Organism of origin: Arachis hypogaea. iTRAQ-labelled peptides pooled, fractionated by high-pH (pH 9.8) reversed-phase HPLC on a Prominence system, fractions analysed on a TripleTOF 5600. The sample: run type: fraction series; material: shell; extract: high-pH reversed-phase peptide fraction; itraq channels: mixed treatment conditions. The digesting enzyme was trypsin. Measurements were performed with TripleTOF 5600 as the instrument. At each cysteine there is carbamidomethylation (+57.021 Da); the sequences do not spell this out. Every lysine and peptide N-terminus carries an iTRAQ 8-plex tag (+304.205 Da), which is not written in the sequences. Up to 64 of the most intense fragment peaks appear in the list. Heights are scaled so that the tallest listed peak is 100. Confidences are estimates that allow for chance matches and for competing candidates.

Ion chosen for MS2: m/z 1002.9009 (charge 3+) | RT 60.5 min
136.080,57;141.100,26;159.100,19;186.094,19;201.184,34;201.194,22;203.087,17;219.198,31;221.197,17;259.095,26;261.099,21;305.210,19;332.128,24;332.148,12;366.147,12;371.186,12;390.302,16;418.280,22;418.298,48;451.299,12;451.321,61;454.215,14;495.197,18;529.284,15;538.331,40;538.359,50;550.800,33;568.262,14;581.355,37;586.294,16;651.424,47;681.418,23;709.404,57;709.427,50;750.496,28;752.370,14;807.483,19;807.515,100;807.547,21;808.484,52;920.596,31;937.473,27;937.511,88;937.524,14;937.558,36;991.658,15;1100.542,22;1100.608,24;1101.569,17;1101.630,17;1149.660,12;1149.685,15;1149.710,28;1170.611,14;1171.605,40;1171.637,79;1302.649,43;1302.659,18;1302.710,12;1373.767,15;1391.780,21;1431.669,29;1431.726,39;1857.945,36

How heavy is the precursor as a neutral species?
Using (m/z − 1.00728) × 3, the mass is 3005.681 Da.

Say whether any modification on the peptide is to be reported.
No, there is none to report.

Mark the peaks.
y1 +K at 451.321; y2 +S at 538.359; y3 +L at 651.424; y4 +V at 750.496; y5 +G at 807.515; y6 +I at 920.596; y7 +A at 991.658; y9 +GT at 1149.710; b1 +L at 418.298; b2 +Y at 581.355; b3 +Q at 709.427; b4 +V at 808.484; b5 +E at 937.524; b6 +Y at 1100.608; b7 +A at 1171.637; b8 +M at 1302.659; b9 +E at 1431.726; b14 at 1857.945; y8-NH3++ at 538.331; a1 at 390.302; a3 at 681.418; int AM at 203.087; int AME at 332.128; int YAM at 366.147; tag ion at 305.210

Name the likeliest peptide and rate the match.
LYQVEYAMEAIGNAGTAIGVLSK [99%]

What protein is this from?
Proteasome subunit alpha type (Ahy_B04g071125, A0A444ZK37), residues 18 to 40.

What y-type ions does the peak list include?
y1, y2, y3, y4, y5, y6, y7 and y9.

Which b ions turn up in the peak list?
b1, b2, b3, b4, b5, b6, b7, b8, b9 and b14.

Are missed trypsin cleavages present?
None present.